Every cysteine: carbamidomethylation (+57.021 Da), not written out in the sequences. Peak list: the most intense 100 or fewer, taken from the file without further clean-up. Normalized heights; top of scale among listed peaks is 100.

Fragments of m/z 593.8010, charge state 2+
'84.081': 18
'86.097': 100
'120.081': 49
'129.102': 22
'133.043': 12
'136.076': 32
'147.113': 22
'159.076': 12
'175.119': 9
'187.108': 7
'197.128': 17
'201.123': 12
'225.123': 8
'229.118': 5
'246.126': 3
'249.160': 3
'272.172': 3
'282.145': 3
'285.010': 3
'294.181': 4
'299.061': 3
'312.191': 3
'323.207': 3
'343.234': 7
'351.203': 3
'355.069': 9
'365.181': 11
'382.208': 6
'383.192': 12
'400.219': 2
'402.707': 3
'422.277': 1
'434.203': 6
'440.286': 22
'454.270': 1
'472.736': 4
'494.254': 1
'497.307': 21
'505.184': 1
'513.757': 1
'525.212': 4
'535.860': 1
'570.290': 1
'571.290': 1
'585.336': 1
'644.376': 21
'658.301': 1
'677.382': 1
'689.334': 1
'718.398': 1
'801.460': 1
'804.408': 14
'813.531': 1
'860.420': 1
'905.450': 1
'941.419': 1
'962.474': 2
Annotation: K-NH3 immonium (84.081); L/I immonium (86.097); F immonium (120.081); y1-H2O (129.102); C(cam) immonium (133.043); y1 (147.113); int. GT (159.076); a2 (197.128); b2 (225.123); y5++ (249.160); b3 (282.145); int. PPV (294.181); y3 (343.234); int. GPPV (351.203); b4-H2O (365.181); b4 (383.192); y7++ (402.707); y4-H2O (422.277); y4 (440.286); y9-H2O++ (472.736); y5 (497.307); b5-H2O (525.212); y6 (644.376); y7 (804.408); y8 (905.450); b9 (941.419); y9 (962.474)
Suggested sequence: (pyro)-QIGTCFGPPVK (confidence 99%)
Mods: cyclisation to pyroglutamate on the N-terminus; Precursor error: +1.9 ppm; Share of listed intensity explained: 77%; Bonds covered: 9 of 10; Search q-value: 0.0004; Measured neutral mass: 1185.587 Da

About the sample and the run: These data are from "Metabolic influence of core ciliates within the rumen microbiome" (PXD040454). Biological source: Capra hircus. The protein sample was treated with trypsin for digestion. Instrument: Q Exactive HF.